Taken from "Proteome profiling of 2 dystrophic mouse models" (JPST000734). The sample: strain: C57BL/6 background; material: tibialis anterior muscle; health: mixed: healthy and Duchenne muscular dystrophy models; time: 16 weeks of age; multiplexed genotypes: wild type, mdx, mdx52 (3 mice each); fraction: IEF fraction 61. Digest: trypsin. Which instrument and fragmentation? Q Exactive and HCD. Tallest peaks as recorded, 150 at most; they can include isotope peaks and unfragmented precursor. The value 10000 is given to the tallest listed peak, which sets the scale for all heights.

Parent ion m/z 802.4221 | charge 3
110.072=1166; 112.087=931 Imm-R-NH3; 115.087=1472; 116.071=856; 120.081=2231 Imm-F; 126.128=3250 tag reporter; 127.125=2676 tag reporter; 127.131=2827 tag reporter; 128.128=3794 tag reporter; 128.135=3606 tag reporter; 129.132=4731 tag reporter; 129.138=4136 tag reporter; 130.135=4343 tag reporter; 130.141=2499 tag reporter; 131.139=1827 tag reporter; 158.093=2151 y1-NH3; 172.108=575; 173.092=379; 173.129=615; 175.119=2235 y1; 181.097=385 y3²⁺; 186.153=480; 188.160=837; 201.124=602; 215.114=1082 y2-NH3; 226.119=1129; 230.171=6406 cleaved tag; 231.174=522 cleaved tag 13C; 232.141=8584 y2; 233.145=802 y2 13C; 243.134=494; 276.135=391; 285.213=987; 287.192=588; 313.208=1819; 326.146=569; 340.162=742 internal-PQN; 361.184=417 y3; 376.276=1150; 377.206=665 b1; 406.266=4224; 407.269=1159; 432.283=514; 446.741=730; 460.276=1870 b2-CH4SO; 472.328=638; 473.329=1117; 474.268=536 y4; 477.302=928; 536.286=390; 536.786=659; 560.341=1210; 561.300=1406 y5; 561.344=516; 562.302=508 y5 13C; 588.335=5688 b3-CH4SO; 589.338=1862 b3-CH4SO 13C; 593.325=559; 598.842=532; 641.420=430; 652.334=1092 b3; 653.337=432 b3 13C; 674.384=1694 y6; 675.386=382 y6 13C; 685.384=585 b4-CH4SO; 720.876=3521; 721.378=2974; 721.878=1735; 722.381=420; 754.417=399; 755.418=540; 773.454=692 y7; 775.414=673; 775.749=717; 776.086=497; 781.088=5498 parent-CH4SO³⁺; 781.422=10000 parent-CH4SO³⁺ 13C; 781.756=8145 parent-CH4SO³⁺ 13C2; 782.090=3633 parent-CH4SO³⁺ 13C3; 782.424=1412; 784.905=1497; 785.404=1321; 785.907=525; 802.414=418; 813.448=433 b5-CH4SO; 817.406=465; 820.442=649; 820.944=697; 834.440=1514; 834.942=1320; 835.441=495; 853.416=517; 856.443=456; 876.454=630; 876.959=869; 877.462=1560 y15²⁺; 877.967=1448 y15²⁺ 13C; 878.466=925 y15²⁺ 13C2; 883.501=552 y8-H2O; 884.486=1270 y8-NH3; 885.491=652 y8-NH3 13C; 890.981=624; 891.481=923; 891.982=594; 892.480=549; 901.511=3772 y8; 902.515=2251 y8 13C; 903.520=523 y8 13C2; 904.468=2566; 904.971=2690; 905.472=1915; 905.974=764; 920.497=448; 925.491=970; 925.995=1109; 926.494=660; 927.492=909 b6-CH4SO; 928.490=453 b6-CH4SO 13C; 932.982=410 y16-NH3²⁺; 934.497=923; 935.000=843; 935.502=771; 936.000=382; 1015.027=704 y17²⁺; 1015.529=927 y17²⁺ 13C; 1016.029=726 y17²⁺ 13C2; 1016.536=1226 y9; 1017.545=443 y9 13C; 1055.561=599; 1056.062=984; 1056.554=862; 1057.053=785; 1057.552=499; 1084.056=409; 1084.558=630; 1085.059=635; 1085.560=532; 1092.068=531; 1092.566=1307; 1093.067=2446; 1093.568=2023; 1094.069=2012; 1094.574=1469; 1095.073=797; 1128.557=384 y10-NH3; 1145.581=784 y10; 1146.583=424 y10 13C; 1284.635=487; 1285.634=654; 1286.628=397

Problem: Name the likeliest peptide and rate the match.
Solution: (+229.16)-M(+15.99)FQPQNLREDQVLSLEGR (confidence 0.99)

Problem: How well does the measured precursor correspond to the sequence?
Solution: The calculated m/z comes out at 802.4197, for an error of +3.0 ppm.

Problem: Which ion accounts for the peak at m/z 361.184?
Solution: m/z: 361.184 | Ion: y3 | Description: the last 3 residues (EGR), charge 1+

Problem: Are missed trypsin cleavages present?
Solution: Yes, 1; the enzyme did not cut after R8.

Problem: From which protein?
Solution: Probable proline--tRNA ligase, mitochondrial (Pars2, Q8CFI5), residues 45 to 62.